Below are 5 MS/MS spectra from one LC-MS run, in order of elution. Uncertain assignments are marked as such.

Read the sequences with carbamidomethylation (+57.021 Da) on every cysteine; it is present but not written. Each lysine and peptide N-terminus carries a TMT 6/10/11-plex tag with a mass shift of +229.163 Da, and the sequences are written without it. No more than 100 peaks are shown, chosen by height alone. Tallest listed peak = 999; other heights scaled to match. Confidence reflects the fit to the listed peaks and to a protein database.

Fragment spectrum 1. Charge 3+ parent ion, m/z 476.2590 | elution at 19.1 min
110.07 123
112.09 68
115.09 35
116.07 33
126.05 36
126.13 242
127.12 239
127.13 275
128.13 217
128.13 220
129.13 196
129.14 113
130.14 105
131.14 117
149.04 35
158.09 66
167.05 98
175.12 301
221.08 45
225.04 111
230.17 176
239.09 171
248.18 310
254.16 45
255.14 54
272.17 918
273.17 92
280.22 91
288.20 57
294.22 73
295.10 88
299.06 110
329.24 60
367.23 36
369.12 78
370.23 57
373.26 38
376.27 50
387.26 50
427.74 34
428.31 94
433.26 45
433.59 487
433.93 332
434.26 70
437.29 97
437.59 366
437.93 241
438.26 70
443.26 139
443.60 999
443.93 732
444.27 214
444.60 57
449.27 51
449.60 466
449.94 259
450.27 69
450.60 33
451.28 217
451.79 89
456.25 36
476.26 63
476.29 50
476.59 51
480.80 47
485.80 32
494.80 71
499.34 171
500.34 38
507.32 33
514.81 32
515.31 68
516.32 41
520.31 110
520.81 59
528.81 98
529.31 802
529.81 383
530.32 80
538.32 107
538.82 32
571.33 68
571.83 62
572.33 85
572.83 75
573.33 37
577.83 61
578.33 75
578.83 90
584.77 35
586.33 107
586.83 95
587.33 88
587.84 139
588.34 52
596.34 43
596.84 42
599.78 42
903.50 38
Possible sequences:
* KWQSS[+79.9663]PR - confident
Intensity explained: 52%; Cleavages seen: 6 of 6; Stretches of unproven order: none
Assigned peaks: precursor-98^3 at 443.60 | y2 at 272.17 | b5-98^2 at 529.31 | precursor-98^3 iso1 at 443.93 | b5-98^2 iso1 at 529.81 | y1 at 175.12 | reporter at 127.13 | reporter at 126.13 | reporter at 127.12 | reporter at 128.13 | reporter at 128.13 | b3^2 at 451.28 | precursor-98^3 iso2 at 444.27 | reporter at 129.13 | whole tag at 230.17 | reporter at 131.14 | reporter at 129.14 | reporter at 130.14 | y2 iso1 at 273.17 | b3^2 iso1 at 451.79 | b5-98^2 iso2 at 530.32 | b1^2 at 294.22 | b4^2 at 494.80 | immonium R-17 at 112.09 | y1-17 at 158.09 | precursor^3 at 476.26 | precursor-98^3 iso3 at 444.60 | y2-17 at 255.14 | precursor^3 iso1 at 476.59 | b2^2 at 387.26 | y2-18 at 254.16 | b4-18^2 at 485.80

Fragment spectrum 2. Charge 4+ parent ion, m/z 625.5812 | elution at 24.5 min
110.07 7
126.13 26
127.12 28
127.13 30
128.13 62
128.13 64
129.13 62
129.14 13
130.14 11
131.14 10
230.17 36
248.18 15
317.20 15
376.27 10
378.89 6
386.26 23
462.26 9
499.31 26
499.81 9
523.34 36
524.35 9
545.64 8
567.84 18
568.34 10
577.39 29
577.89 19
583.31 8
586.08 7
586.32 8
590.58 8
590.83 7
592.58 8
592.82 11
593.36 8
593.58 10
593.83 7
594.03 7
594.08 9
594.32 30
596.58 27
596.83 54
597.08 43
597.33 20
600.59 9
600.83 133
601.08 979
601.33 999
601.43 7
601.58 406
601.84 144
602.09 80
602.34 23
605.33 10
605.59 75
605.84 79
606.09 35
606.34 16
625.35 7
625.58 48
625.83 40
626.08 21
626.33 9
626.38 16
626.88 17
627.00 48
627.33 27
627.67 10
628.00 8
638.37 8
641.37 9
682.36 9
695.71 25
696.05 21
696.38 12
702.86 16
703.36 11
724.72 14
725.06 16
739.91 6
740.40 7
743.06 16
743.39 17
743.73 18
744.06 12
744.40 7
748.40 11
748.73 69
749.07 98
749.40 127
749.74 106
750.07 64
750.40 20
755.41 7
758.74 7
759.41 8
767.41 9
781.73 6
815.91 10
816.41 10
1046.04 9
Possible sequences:
* SPKPEHFQS[+79.9663]REDFK - probable
Intensity explained: 69%; Cleavages seen: 10 of 13; Stretches of unproven order: P2-K3, P4-E5, Q8-S9
Assigned peaks: precursor-98^4 iso1 at 601.33 | precursor-98^4 at 601.08 | precursor-98^4 iso2 at 601.58 | precursor-98^4 iso3 at 601.84 | y4-18 at 749.40 | reporter at 128.13 | reporter at 128.13 | reporter at 129.13 | precursor^4 at 625.58 | precursor^4 iso1 at 625.83 | whole tag at 230.17 | y2 at 523.34 | reporter at 127.13 | reporter at 127.12 | b5^2 at 499.31 | reporter at 126.13 | b3^2 at 386.26 | precursor^4 iso2 at 626.08 | y4-18 iso1 at 750.40 | b6^2 at 567.84 | y9-98^2 at 702.86 | b1 at 317.20 | reporter at 129.14 | reporter at 130.14 | y9-98^2 iso1 at 703.36 | y11-98^2 at 815.91 | y11-98^2 iso1 at 816.41 | y1 at 376.27 | reporter at 131.14 | b6^2 iso1 at 568.34 | y4 at 767.41 | y5^2 at 462.26 | precursor^4 iso3 at 626.33 | b5^2 iso1 at 499.81 | y2 iso1 at 524.35 | b7^2 at 641.37 | y3 at 638.37 | immonium H at 110.07 | b6^3 at 378.89 | b9-98^2 at 739.91

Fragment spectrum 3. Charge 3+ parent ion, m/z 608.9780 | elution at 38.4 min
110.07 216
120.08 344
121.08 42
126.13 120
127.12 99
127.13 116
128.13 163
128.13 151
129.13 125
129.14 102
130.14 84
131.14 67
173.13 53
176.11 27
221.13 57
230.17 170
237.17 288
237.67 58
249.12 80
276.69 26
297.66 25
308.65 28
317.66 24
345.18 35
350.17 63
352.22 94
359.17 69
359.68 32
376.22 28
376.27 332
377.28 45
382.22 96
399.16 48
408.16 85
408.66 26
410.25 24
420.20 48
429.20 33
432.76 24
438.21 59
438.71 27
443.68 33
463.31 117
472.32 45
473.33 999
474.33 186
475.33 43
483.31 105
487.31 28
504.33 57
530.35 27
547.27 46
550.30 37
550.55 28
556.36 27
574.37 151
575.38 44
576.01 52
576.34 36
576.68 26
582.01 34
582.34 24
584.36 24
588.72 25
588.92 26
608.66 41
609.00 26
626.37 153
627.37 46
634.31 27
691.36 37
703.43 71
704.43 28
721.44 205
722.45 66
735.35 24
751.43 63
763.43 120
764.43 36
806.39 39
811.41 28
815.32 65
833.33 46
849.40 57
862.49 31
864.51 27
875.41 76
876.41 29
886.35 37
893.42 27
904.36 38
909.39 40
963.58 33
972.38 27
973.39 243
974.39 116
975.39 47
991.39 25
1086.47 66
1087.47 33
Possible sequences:
* TM[+15.9949]S[+79.9663]STASIFTPK - probable
Intensity explained: 66%; Cleavages seen: 7 of 11; Stretches of unproven order: T1-T5
Assigned peaks: y2 at 473.33 | immonium F at 120.08 | y1 at 376.27 | y2^2 at 237.17 | b7-18 at 973.39 | y4 at 721.44 | y2 iso1 at 474.33 | whole tag at 230.17 | reporter at 128.13 | reporter at 128.13 | y3 at 574.37 | reporter at 129.13 | reporter at 126.13 | b7-18 iso1 at 974.39 | reporter at 127.13 | reporter at 129.14 | reporter at 127.12 | y4-18^2 at 352.22 | reporter at 130.14 | internal FT at 249.12 | y4-18 at 703.43 | reporter at 131.14 | b8-18 at 1086.47 | y4 iso1 at 722.45 | b5-18 at 815.32 | y2^2 iso1 at 237.67 | internal FT-28 at 221.13 | b7-18 iso2 at 975.39 | b3-98 at 547.27 | b5 at 833.33 | y1 iso1 at 377.28 | y3 iso1 at 575.38 | y2 iso2 at 475.33 | immonium F iso1 at 121.08 | b6-98 at 806.39 | b6 at 904.36 | b6-18 at 886.35 | b8-18 iso1 at 1087.47 | y4-18 iso1 at 704.43 | y3-18 at 556.36 | b4-98 at 634.31 | b7-98 at 893.42 | b7 at 991.39 | b5-98 at 735.35

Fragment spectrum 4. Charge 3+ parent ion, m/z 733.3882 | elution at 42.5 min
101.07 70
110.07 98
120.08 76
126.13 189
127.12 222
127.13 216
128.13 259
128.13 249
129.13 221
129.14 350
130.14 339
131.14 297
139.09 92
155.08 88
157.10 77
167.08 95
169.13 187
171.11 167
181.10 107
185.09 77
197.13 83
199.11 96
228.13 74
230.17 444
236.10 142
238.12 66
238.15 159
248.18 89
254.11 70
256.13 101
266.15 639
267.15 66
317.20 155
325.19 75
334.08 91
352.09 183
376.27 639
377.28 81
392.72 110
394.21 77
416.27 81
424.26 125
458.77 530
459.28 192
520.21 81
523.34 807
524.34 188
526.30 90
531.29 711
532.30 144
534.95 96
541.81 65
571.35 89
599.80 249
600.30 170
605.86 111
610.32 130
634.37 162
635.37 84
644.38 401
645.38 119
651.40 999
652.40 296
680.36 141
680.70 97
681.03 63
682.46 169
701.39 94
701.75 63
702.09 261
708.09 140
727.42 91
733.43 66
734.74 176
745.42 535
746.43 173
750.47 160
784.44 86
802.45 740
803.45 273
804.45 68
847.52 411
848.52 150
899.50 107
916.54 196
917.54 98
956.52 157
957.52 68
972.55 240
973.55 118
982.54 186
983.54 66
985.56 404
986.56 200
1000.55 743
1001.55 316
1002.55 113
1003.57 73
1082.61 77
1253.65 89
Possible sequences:
* SVDITGPTPSS[+79.9663]PVQFK - confident
Intensity explained: 78%; Cleavages seen: 13 of 15; Stretches of unproven order: P9-S11
Assigned peaks: y3 at 651.40 | y2 at 523.34 | b8 at 1000.55 | b6 at 802.45 | b3 at 531.29 | y1 at 376.27 | b5 at 745.42 | y6-98^2 at 458.77 | whole tag at 230.17 | y5 at 847.52 | b4 at 644.38 | reporter at 129.14 | reporter at 130.14 | b8 iso1 at 1001.55 | reporter at 131.14 | y3 iso1 at 652.40 | b6 iso1 at 803.45 | reporter at 128.13 | reporter at 128.13 | y8^2 at 599.80 | a8 at 972.55 | reporter at 127.12 | reporter at 129.13 | reporter at 127.13 | y6-98 at 916.54 | y6-98^2 iso1 at 459.28 | reporter at 126.13 | y2 iso1 at 524.34 | internal PV-28 at 169.13 | b8-18 at 982.54 | internal PSS[+79.9663] at 352.09 | b5 iso1 at 746.43 | y8^2 iso1 at 600.30 | internal PT-28 at 171.11 | y3-17 at 634.37 | y4 at 750.47 | b1 at 317.20 | y5 iso1 at 848.52 | b3 iso1 at 532.30 | y5^2 at 424.26 | b4 iso1 at 645.38 | a8 iso1 at 973.55 | b8 iso2 at 1002.55 | internal PT-18 at 181.10 | b7 at 899.50 | internal TGP at 256.13 | y6-98 iso1 at 917.54 | internal PT at 199.11 | internal PS-18 at 167.08 | internal PSS[+79.9663]-18 at 334.08 | b5-18 at 727.42 | b11-98 at 1253.65 | internal GP at 155.08 | b6-18 at 784.44 | y3-17 iso1 at 635.37 | internal PV at 197.13 | b2 at 416.27 | y1 iso1 at 377.28 | internal PS at 185.09 | internal PS-28 at 157.10 | immonium F at 120.08 | internal PVQ at 325.19 | internal VQ at 228.13 | y7-98 at 1003.57 | immonium Q at 101.07 | b6 iso2 at 804.45 | b8-18 iso1 at 983.54 | internal TGP-18 at 238.12

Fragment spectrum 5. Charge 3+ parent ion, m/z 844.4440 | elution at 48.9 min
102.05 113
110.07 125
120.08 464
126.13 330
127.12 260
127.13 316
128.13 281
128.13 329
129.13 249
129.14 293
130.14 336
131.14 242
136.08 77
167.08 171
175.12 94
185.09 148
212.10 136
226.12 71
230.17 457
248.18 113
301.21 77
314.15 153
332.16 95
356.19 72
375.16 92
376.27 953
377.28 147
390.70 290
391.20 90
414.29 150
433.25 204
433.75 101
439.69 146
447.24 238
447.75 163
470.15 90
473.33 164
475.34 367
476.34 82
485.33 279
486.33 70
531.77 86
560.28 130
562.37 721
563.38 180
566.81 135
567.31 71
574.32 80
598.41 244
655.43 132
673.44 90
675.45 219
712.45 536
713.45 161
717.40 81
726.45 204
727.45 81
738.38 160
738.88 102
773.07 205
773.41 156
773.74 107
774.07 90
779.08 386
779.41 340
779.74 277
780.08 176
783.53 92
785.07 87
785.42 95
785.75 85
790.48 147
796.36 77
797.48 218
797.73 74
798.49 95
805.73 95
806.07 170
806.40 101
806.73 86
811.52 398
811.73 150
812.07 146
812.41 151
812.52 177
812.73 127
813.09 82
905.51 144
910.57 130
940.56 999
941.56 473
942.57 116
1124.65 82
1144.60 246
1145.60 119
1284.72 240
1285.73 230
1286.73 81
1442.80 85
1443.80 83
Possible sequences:
* AIALGGVEPSFSS[+79.9663]TDDLSVK - possible
* AIALGGVEPSFS[+79.9663]STDDLSVK - possible
Assigned peaks for the first candidate: b8 at 940.56 | y1 at 376.27 | y3 at 562.37 | b6 at 712.45 | b8 iso1 at 941.56 | immonium F at 120.08 | whole tag at 230.17 | b7 at 811.52 | y2 at 475.34 | reporter at 130.14 | reporter at 126.13 | reporter at 128.13 | reporter at 127.13 | reporter at 129.14 | reporter at 128.13 | b3 at 485.33 | reporter at 127.12 | reporter at 129.13 | b4 at 598.41 | reporter at 131.14 | y4 at 675.45 | y3 iso1 at 563.38 | internal PS-18 at 167.08 | b6 iso1 at 713.45 | internal PSF-18 at 314.15 | b2 at 414.29 | internal PS at 185.09 | y1 iso1 at 377.28 | y5 at 790.48 | y6 at 905.51 | b5 at 655.43 | b8 iso2 at 942.57 | immonium E at 102.05 | internal PSF at 332.16 | a7 at 783.53 | y2 iso1 at 476.34 | b10 at 1124.65 | b1 at 301.21 | y12^2 at 796.36 | b3 iso1 at 486.33

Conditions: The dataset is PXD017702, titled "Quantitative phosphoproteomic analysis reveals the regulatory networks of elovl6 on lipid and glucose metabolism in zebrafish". Sample species: Danio rerio. Conditions of this sample: material: liver; extract: IMAC phosphopeptide enrichment; tmt mix: wild type and elovl6 knockout livers. Proteins were proteolysed with trypsin. How were the spectra acquired? On Q Exactive Plus, using HCD.